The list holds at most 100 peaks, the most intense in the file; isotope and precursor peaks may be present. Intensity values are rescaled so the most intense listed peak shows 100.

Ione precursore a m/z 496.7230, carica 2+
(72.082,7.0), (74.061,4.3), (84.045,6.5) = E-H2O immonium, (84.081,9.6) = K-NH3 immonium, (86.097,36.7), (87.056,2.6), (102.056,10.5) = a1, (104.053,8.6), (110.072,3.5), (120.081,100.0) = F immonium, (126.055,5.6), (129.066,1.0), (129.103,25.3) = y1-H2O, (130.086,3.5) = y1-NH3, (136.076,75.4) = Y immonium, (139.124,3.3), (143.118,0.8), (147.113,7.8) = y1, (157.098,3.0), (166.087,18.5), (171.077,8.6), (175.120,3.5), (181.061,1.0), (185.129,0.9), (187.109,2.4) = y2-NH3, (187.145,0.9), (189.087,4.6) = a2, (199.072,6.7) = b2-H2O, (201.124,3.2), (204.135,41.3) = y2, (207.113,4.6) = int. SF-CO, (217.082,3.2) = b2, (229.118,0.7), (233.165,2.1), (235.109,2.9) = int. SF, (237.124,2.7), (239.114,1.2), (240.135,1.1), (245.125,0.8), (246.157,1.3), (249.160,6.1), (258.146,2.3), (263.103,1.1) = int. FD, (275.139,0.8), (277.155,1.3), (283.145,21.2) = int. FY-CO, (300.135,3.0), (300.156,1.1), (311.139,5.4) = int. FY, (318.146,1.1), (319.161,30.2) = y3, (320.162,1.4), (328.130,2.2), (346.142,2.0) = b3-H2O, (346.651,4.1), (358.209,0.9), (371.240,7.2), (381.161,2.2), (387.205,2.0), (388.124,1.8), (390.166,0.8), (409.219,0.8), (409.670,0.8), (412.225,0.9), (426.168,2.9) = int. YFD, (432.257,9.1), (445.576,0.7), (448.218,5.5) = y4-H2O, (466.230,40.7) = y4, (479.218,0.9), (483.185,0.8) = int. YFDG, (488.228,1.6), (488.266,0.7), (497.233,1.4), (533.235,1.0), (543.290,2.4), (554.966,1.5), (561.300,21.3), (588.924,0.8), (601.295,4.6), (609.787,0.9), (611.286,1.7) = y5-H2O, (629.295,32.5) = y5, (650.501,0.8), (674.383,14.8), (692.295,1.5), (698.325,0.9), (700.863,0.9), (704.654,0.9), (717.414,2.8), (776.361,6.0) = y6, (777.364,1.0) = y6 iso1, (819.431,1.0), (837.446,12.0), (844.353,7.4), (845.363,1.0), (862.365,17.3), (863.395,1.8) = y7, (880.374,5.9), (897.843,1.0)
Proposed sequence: ESFYFDGK, firm
PTMs: none
Molecular formula: C47H61N9O15
Calculated monoisotopic mass: 991.4287 Da
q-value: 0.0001
Measured neutral mass: 991.431 Da
Probable co-eluting peptide: GVYLEGLSR, charge 2, m/z 497.27; its peaks: b2 at 157.098, y1 at 175.120, b3 at 320.162, y4 at 432.257, y5 at 561.300, y6 at 674.383, b8 at 819.431, y7 at 837.446

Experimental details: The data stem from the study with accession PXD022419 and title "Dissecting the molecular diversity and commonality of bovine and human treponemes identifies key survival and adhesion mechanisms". Experimental condition: organism: Treponema phagedenis; material: cell pellet. Digest: trypsin. Spectra from Q Exactive.